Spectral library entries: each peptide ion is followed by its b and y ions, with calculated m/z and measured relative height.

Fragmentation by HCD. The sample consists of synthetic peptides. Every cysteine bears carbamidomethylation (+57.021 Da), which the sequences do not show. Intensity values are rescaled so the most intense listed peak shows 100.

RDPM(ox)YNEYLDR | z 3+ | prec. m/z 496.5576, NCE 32
175.119 Th / 91 (y1)
185.098 Th / 2 (b3²⁺)
202.119 Th / 6 (y3²⁺)
258.615 Th / 6 (b4²⁺)
272.135 Th / 50 (b2)
283.650 Th / 1 (y4²⁺)
290.146 Th / 15 (y2)
348.172 Th / 8 (y5²⁺)
369.188 Th / 29 (b3)
397.169 Th / 5 (b6²⁺)
403.230 Th / 49 (y3)
461.690 Th / 10 (b7²⁺)
516.224 Th / 100 (b4)
566.293 Th / 51 (y4)
666.282 Th / 2 (y10²⁺)
695.336 Th / 30 (y5)
793.330 Th / 12 (b6)
809.379 Th / 16 (y6)
922.372 Th / 21 (b7)
972.442 Th / 9 (y7)
1085.436 Th / 1 (b8)

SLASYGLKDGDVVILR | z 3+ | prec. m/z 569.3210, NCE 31
201.123 Th / 83 (b2)
250.681 Th / 2 (y4²⁺)
272.160 Th / 30 (b3)
288.203 Th / 23 (y2)
359.193 Th / 16 (b4)
401.287 Th / 21 (y3)
468.245 Th / 7 (b9²⁺)
496.756 Th / 1 (b10²⁺)
500.355 Th / 26 (y4)
507.801 Th / 12 (y9²⁺)
592.854 Th / 22 (y11²⁺)
674.385 Th / 29 (y12²⁺)
714.451 Th / 4 (y6)
717.901 Th / 44 (y13²⁺)
753.420 Th / 100 (y14²⁺)
766.422 Th / 3 (b15²⁺)
771.472 Th / 16 (y7)
809.962 Th / 2 (y15²⁺)
886.499 Th / 32 (y8)
1014.594 Th / 22 (y9)
1107.532 Th / 11 (b11)

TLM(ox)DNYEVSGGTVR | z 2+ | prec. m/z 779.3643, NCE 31
175.119 Th / 43 (y1)
215.139 Th / 32 (b2)
274.187 Th / 13 (y2)
362.174 Th / 17 (b3)
375.235 Th / 4 (y3)
432.257 Th / 4 (y4)
477.201 Th / 19 (b4)
484.246 Th / 1 (y9²⁺)
489.278 Th / 33 (y5)
541.267 Th / 2 (y10²⁺)
576.310 Th / 100 (y6)
591.244 Th / 7 (b5)
672.298 Th / 3 (y12²⁺)
675.378 Th / 63 (y7)
754.308 Th / 2 (b6)
804.421 Th / 78 (y8)
967.484 Th / 56 (y9)
1081.527 Th / 24 (y10)
1183.494 Th / 1 (b11)
1196.554 Th / 67 (y11)
1343.590 Th / 11 (y12)

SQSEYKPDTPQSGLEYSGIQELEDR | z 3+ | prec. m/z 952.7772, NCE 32
175.119 Th / 98 (y1)
216.098 Th / 37 (b2)
290.146 Th / 21 (y2)
303.130 Th / 6 (b3)
331.161 Th / 7 (y5²⁺)
419.188 Th / 21 (y3)
432.173 Th / 11 (b4)
532.273 Th / 8 (y4)
595.236 Th / 22 (b5)
605.291 Th / 10 (y10²⁺)
631.288 Th / 5 (b11²⁺)
661.315 Th / 14 (y5)
703.315 Th / 12 (b13²⁺)
723.331 Th / 18 (b6)
759.857 Th / 20 (b14²⁺)
789.374 Th / 58 (y6)
824.378 Th / 34 (b15²⁺)
902.458 Th / 4 (y7)
935.411 Th / 26 (b8)
959.479 Th / 44 (y8)
1034.479 Th / 8 (b19²⁺)
1036.458 Th / 22 (b9)
1046.511 Th / 100 (y9)
1209.575 Th / 36 (y10)
1261.570 Th / 16 (b11)
1338.617 Th / 34 (y11)
1405.623 Th / 3 (b13)
1508.723 Th / 26 (y13)
1518.707 Th / 6 (b14)
1647.750 Th / 5 (b15)

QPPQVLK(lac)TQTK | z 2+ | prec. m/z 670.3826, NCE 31
147.113 Th / 69 (y1)
226.119 Th / 100 (b2)
248.160 Th / 19 (y2)
323.171 Th / 10 (b3)
376.219 Th / 15 (y3)
477.267 Th / 38 (y4)
557.827 Th / 65 (y9²⁺)
606.353 Th / 41 (y10²⁺)
677.383 Th / 44 (y5)
790.467 Th / 62 (y6)
863.499 Th / 2 (b7)
889.535 Th / 37 (y7)
1017.594 Th / 18 (y8)
1114.647 Th / 66 (y9)

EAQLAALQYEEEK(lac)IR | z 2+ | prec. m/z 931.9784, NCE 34
175.119 Th / 32 (y1)
201.087 Th / 10 (b2)
288.203 Th / 6 (y2)
329.146 Th / 50 (b3)
442.230 Th / 17 (b4)
488.319 Th / 13 (y3)
513.267 Th / 12 (b5)
584.304 Th / 13 (b6)
617.362 Th / 20 (y4)
697.388 Th / 6 (b7)
746.404 Th / 18 (y5)
875.447 Th / 22 (y6)
1038.510 Th / 58 (y7)
1166.569 Th / 66 (y8)
1279.653 Th / 68 (y9)
1350.690 Th / 100 (y10)
1421.727 Th / 67 (y11)
1534.811 Th / 15 (y12)

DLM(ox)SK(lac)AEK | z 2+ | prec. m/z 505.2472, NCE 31
147.113 Th / 33 (y1)
229.118 Th / 47 (b2)
276.155 Th / 14 (y2)
317.674 Th / 1 (y5²⁺)
347.193 Th / 27 (y3)
376.154 Th / 18 (b3)
391.192 Th / 19 (y6²⁺)
447.734 Th / 9 (y7²⁺)
463.186 Th / 1 (b4)
547.309 Th / 19 (y4)
634.341 Th / 100 (y5)
663.302 Th / 2 (b5)
734.339 Th / 1 (b6)
781.376 Th / 93 (y6)
863.382 Th / 1 (b7)
894.460 Th / 1 (y7)

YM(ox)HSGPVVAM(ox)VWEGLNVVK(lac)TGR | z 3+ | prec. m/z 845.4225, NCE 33
175.119 Th / 53 (y1)
333.188 Th / 43 (y3)
444.208 Th / 22 (b8²⁺)
479.726 Th / 18 (b9²⁺)
533.304 Th / 36 (y4)
553.244 Th / 16 (b10²⁺)
632.373 Th / 33 (y5)
731.441 Th / 23 (y6)
788.340 Th / 14 (b7)
845.392 Th / 37 (b15²⁺)
845.484 Th / 71 (y7)
887.408 Th / 21 (b8)
958.445 Th / 15 (b9)
958.568 Th / 17 (y8)
1000.535 Th / 25 (y18²⁺)
1015.589 Th / 100 (y9)
1105.480 Th / 23 (b10)
1144.632 Th / 61 (y10)
1204.549 Th / 19 (b11)
1330.711 Th / 42 (y11)
1429.780 Th / 12 (y12)